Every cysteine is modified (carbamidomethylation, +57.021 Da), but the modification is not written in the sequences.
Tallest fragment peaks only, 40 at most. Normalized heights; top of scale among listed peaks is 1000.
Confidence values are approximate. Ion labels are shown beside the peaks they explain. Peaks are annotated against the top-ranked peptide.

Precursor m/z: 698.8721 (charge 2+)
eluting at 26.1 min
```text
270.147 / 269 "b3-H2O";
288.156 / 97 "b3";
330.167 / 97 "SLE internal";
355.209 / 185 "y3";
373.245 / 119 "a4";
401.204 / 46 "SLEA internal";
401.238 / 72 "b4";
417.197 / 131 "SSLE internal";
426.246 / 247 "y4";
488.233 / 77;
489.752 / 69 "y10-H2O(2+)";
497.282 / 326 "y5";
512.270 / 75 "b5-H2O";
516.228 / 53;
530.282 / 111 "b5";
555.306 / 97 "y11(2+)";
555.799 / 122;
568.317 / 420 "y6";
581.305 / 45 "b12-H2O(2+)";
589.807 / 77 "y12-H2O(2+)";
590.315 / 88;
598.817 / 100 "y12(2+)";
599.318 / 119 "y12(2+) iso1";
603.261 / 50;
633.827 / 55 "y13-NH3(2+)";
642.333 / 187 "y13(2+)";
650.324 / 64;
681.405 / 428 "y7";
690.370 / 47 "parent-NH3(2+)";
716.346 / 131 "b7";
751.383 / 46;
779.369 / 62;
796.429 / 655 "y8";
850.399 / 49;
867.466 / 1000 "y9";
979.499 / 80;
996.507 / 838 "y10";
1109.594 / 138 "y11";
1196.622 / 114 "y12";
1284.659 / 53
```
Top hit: ISSLEADLAAAHAK
Match confidence: 99%
Alternatives: nothing close
Error: -4.4 ppm
Matched intensity: 89%
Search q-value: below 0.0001
Precursor neutral mass: 1395.730 Da
Residues whose order the peaks leave open: H12-K14

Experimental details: The sample was sourced from Flavobacterium sp. F52. The sample: strain: DSM2064 (UW101); material: whole cells; medium: minimal A medium with xyloglucan. Digestion protease: trypsin. Analysis was carried out on Orbitrap Fusion.